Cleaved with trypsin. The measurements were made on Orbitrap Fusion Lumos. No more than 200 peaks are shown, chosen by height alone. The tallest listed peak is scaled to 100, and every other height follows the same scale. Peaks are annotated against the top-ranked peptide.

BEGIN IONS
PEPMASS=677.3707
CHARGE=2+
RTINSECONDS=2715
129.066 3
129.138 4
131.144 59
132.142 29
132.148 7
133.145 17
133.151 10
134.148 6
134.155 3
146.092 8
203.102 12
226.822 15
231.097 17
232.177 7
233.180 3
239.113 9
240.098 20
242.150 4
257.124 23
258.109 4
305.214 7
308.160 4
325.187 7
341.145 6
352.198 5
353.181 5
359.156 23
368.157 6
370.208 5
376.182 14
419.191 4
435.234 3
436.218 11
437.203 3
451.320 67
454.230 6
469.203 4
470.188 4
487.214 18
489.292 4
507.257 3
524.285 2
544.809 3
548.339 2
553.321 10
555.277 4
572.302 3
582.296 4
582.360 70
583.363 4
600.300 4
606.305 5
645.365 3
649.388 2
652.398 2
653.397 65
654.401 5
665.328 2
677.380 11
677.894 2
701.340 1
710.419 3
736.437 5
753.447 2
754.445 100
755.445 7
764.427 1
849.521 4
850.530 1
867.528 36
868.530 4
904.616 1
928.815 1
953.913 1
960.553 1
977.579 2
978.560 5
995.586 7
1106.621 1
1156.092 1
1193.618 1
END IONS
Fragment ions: 451.32 y1 +K[+304.2071]; 582.36 y2 +M; 653.40 y3 +A; 754.45 y4 +T; 867.53 y5 +L; 995.59 y6 +Q; 231.10 b2 +TE; 359.16 b3 +Q; 487.21 b4 +Q; 600.30 b5 +L; 701.34 b6 +T; 736.44 y4-18; 849.52 y5-18; 977.58 y6-18; 978.56 y6-17; 489.29 y6-18^2; 1106.62 y7-17; 553.32 y7-18^2; 341.15 b3-18; 469.20 b4-18; 470.19 b4-17; 203.10 a2; 572.30 a5; 240.10 int EQ-18; 242.15 int QL; 257.12 int QQ; 258.11 int EQ; 370.21 int QQL; 305.21 whole tag; 129.14 reporter ion; 131.14 reporter ion; 132.14 reporter ion; 132.15 reporter ion; 133.15 reporter ion; 133.15 reporter ion; 134.15 reporter ion; 134.16 reporter ion; 583.36 y2 13C; 654.40 y3 13C; 755.45 y4 13C; 850.53 y5-18 13C; 868.53 y5 13C
Best candidate: TEQQLTAMK[+304.2071] - almost certain, 99%
Chemical formula: C51[13C]7H101N13[15N]2O19S
Calculated monoisotopic mass: 1352.7294 Da
Error: -1.9 ppm
Intensity explained: 80%
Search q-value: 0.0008
Neutral mass: 1352.727 Da